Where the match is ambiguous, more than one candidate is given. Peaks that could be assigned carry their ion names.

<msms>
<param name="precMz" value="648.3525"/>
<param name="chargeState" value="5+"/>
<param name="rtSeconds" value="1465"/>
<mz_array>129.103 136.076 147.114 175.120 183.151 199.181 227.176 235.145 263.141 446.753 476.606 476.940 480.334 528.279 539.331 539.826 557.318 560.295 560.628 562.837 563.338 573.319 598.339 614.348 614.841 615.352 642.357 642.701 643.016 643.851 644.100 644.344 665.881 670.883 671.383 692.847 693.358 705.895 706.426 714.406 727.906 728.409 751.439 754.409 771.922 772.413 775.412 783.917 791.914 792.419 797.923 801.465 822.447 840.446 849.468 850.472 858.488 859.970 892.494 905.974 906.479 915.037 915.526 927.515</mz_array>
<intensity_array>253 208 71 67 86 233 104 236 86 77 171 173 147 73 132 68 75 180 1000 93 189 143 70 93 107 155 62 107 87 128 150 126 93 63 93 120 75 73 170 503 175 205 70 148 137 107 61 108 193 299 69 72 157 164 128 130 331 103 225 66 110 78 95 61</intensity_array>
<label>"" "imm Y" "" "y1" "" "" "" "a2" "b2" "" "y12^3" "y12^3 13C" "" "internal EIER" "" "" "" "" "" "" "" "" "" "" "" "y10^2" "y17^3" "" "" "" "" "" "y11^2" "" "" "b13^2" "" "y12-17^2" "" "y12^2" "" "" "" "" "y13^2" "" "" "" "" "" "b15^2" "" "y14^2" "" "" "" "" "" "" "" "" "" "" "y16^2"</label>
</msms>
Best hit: YVDDINLKHGASAPLTDPTTQAVKEIERR (confidence 90%)
Modifications: none
Chemical formula: C140H229N41O47
Theoretical neutral mass: 3236.6790 Da
Error: +14.5 ppm
Share of listed intensity explained: 26%
Backbone bonds with an ion: 9 of 28
Order not fixed by the main ion series: Y1-V2, D3-S12, P14-L15, T20-R28

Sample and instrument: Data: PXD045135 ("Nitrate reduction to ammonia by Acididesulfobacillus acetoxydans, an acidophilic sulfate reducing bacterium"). This one is from Acididesulfobacillus acetoxydans. Sample conditions: strain: DSM 29876; material: cells; medium: anoxic basal medium with glycerol and yeast extract; time: mid-exponential phase; treatment: sulfate as electron acceptor (20 mM sulfate). The protease here was trypsin. Acquisition details: instrument Orbitrap Exploris 480, fragmentation HCD.